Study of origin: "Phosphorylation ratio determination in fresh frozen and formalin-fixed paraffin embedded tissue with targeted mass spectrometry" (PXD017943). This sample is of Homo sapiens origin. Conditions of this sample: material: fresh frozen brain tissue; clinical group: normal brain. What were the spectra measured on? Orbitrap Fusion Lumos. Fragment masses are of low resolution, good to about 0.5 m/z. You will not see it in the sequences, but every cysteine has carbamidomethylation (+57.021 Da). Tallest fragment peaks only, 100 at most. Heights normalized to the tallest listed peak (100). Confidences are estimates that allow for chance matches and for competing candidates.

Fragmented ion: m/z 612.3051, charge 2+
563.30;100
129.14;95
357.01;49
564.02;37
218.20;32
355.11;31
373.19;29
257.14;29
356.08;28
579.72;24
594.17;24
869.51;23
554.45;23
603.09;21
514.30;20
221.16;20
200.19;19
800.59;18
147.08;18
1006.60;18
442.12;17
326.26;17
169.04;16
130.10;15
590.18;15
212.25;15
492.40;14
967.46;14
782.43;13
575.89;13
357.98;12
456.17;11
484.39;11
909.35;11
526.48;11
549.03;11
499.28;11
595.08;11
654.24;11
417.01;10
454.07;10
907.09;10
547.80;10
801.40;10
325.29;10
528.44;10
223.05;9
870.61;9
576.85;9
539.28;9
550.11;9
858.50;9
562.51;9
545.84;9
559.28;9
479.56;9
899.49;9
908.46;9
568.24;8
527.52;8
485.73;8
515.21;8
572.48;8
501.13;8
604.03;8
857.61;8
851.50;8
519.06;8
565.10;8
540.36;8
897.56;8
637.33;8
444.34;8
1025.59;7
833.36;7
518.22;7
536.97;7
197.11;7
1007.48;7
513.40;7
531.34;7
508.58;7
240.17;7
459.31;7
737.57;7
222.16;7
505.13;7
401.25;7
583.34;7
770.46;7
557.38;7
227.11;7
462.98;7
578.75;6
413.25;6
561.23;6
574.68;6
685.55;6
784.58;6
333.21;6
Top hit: QARRVGGGGGT(+79.97)K
How sure: 85%
Alternatives: S(+79.97)EGKGLLSPGAK - 10%
The fragments do not clearly separate these candidates.
Elemental formula: C45H83N20O18P; Monoisotopic mass: 1222.5932 Da; Mass error: +2.0 ppm; Intensity explained: 27%; Backbone bonds with an ion: 5 of 11; Source protein: Probable G-protein coupled receptor 162 (GPR162, Q16538); Location: 215-226; Protein's organism: Homo sapiens; Neutral mass: 1222.596 Da; Order not fixed by the main ion series: Q1-A2, V5-G7, G9-T11
Assignments for the first candidate: y1 = 147.08; y4 = 442.12; y5 = 499.28; y8(2+) = 357.01; b2 = 200.19; b8 = 782.43; y1-H2O = 129.14; y5-H3PO4 = 401.25; y9-H3PO4 = 770.46; b5-NH3 = 594.17; a5 = 583.34; precursor-H3PO4(2+) = 563.30; b5-NH3+i = 595.08